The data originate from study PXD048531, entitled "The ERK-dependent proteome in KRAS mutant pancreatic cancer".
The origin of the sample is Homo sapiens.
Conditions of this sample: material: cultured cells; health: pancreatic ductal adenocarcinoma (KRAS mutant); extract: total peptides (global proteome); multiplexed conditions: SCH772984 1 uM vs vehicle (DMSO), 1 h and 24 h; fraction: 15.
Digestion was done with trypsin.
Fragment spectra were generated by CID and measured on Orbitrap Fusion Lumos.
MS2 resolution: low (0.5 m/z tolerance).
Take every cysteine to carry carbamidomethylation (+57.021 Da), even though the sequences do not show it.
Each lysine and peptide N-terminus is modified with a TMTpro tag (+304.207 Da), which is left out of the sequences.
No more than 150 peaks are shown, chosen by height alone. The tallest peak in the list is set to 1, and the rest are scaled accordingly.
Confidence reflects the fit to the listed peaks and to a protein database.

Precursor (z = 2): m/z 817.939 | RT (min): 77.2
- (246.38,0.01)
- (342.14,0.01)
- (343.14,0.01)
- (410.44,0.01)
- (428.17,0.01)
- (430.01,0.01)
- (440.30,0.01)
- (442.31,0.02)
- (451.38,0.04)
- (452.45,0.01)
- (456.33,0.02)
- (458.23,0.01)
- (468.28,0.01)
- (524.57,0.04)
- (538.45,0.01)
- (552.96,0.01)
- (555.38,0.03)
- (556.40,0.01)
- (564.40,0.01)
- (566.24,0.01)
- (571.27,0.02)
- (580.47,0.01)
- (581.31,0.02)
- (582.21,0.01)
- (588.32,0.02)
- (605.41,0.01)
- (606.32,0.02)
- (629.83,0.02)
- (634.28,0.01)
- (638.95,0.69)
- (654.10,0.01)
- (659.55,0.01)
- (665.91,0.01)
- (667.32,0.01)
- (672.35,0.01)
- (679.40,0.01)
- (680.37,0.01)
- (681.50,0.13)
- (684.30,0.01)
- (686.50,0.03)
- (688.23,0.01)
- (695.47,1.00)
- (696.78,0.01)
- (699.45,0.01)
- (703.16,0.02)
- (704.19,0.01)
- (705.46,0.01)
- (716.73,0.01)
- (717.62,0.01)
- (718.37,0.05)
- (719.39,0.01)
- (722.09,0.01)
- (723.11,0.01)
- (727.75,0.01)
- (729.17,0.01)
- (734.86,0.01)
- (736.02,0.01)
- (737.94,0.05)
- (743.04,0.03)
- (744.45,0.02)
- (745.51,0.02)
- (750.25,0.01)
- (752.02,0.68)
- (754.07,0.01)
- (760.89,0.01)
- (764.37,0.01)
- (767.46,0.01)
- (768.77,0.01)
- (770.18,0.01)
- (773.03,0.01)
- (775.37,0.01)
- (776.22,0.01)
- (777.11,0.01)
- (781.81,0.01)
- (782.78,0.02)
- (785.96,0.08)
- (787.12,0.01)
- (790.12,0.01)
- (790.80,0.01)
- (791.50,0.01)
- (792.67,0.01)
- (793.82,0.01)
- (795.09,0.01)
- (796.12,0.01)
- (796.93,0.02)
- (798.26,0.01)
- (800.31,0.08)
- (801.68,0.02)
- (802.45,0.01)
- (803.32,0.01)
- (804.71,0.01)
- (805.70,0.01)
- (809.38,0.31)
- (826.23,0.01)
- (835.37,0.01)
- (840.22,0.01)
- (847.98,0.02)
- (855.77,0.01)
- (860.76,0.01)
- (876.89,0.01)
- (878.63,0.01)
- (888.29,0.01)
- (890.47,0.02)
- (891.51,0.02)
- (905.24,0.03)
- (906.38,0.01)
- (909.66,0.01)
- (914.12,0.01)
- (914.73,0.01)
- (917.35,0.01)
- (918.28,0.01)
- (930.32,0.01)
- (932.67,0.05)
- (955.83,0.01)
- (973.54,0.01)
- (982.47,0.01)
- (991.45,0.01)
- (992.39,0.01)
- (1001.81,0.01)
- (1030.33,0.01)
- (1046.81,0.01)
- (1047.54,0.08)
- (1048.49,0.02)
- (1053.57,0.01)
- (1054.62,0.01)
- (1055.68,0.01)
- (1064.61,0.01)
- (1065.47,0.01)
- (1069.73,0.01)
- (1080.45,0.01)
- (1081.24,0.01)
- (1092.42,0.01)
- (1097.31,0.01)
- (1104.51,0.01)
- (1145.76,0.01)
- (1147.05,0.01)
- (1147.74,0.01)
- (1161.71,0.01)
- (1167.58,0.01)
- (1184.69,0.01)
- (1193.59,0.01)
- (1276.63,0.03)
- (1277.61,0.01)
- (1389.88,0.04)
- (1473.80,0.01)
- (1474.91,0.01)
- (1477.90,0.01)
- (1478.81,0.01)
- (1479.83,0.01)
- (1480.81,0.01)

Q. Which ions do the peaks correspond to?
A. 555.38 = b2, 718.37 = b3, 932.67 = b5, 1047.54 = b6, 1276.63 = b9, 638.95 = b9 2+, 1389.88 = b10, 695.47 = b10 2+, 752.02 = b11 2+, 456.33 = y4-H2O, 629.83 = b9-H2O 2+, 743.04 = b11-H2O 2+, 556.40 = b2 isotope, 719.39 = b3 isotope, 1048.49 = b6 isotope, 1277.61 = b9 isotope

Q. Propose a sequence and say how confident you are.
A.
- HLYTLDGGDIIN [confident]

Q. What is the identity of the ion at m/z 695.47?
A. Ion b10 2+ is the peak at m/z 695.47: the first 10 residues (HLYTLDGGDI), charge 2+.